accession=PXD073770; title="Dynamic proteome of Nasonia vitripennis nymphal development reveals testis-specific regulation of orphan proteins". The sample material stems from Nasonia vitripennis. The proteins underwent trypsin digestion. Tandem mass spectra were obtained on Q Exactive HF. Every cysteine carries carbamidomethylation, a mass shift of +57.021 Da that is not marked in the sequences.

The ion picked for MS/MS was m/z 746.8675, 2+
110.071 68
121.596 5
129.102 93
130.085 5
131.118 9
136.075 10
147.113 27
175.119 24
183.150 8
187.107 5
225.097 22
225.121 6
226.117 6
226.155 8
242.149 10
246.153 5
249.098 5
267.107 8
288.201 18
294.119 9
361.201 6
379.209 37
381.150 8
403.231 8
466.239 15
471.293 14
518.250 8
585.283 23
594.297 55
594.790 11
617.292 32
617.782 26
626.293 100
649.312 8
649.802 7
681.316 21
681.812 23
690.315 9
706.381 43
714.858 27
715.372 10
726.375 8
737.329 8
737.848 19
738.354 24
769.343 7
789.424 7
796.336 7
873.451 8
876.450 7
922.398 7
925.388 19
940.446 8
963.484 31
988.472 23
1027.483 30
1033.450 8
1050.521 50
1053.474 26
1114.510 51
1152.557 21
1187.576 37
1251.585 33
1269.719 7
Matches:
  IQHSSSM[+15.9949]PTFSVR (secure, 99%)
Monoisotopic mass: 1491.7140 Da
Precursor mass error: +4.3 ppm
Matched intensity: 60%
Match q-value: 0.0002
Protein: 60S ribosomal protein L18a (100117500, A0A7M7H862)
Position in protein: 158-170
Precursor neutral mass: 1491.720 Da
Residues the ladder does not order: S6-M7, P8-V12
Peak annotations:
110.071 68 imm. H
121.596 5 n/a
129.102 93 n/a
130.085 5 n/a
131.118 9 n/a
136.075 10 n/a
147.113 27 n/a
175.119 24 y1
183.150 8 n/a
187.107 5 SV internal
225.097 22 HS internal
225.121 6 b2-NH3
226.117 6 n/a
226.155 8 n/a
242.149 10 b2
246.153 5 n/a
249.098 5 n/a
267.107 8 n/a
288.201 18 n/a
294.119 9 n/a
361.201 6 b3-H2O
379.209 37 b3
381.150 8 n/a
403.231 8 n/a
466.239 15 b4
471.293 14 n/a
518.250 8 n/a
585.283 23 n/a
594.297 55 n/a
594.790 11 n/a
617.292 32 y11-H2O++
617.782 26 y11-NH3++
626.293 100 y11++
649.312 8 n/a
649.802 7 n/a
681.316 21 y12-H2O++
681.812 23 y12-NH3++
690.315 9 y12++
706.381 43 y6
714.858 27 precursor-CH4SO++
715.372 10 n/a
726.375 8 n/a
737.329 8 n/a
737.848 19 precursor-H2O++
738.354 24 precursor-NH3++
769.343 7 b7-H2O
789.424 7 y7-CH4SO
796.336 7 n/a
873.451 8 n/a
876.450 7 y8-CH4SO
922.398 7 n/a
925.388 19 n/a
940.446 8 y8
963.484 31 y9-CH4SO
988.472 23 n/a
1027.483 30 y9
1033.450 8 n/a
1050.521 50 y10-CH4SO
1053.474 26 n/a
1114.510 51 y10
1152.557 21 n/a
1187.576 37 y11-CH4SO
1251.585 33 y11
1269.719 7 n/a